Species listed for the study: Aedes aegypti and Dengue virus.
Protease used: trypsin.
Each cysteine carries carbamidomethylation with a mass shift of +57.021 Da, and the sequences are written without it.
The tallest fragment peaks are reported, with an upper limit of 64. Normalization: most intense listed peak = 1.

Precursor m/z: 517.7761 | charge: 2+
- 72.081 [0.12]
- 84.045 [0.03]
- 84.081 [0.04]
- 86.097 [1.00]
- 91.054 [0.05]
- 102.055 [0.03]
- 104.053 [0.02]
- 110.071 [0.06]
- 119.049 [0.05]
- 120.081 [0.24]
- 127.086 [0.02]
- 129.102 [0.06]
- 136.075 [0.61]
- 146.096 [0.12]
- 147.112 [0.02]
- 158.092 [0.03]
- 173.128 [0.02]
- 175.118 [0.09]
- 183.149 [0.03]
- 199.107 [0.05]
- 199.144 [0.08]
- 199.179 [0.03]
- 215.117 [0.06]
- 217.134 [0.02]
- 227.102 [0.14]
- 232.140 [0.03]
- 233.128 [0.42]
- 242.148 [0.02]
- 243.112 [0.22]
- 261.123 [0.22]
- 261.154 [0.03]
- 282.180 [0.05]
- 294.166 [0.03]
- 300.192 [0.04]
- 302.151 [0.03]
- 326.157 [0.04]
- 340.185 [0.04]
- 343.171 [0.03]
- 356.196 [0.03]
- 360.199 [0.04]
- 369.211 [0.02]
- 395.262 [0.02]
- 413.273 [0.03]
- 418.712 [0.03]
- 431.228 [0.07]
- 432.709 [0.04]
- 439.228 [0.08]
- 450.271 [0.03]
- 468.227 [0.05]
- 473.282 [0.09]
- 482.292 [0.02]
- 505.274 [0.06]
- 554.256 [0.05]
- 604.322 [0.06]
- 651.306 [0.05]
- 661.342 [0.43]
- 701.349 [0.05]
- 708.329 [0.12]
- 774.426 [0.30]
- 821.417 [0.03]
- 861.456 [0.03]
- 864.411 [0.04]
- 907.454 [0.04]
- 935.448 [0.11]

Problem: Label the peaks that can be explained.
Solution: y1 +R at 175.12; y2 +G at 232.14; y3 +Q at 360.20; y4 +L at 473.28; y5 +M at 604.32; y6 +G at 661.34; y7 +L at 774.43; y8 +S at 861.46; b2 +[Delta:H(2)C(2)]-FS at 261.12; b4 +LG at 431.23; y1-NH3 at 158.09; y3-NH3 at 343.17; b2-H2O at 243.11; b3-H2O at 356.20; a1 at 146.10; a2 at 233.13; int(LQ) at 242.15; int(LGM) at 302.15; Imm-Q-NH3 at 84.05; Imm-L/I at 86.10; Imm-M at 104.05; Imm-F at 120.08

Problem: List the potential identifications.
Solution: [Delta:H(2)C(2)]-FSLGMLQGR [0.85] / other [0.15]